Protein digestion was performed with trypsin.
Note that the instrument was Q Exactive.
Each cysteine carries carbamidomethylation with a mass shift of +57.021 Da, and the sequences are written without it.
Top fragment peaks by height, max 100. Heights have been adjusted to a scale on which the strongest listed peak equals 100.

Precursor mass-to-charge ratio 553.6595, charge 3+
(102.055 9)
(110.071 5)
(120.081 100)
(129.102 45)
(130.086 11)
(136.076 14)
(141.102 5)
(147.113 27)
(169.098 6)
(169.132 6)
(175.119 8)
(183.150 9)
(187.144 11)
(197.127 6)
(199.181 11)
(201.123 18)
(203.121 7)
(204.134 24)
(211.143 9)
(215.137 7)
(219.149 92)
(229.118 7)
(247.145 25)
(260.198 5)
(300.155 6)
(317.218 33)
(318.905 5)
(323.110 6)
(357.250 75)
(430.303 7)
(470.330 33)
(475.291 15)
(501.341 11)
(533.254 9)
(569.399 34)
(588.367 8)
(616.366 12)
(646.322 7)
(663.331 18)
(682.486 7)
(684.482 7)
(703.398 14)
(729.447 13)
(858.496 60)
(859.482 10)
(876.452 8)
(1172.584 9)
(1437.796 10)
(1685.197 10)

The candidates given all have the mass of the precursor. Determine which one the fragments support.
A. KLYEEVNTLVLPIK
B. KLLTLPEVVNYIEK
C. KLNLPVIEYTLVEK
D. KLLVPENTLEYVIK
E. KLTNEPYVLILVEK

A, that is, KLYEEVNTLVLPIK.

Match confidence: 90%
Peak annotations:
147.113,y1
260.198,y2
357.250,y3
470.330,y4
569.399,y5
682.486,y6
663.331,b5
876.452,b7
129.102,y1-H2O
130.086,y1-NH3
102.055,immonium E
136.076,immonium Y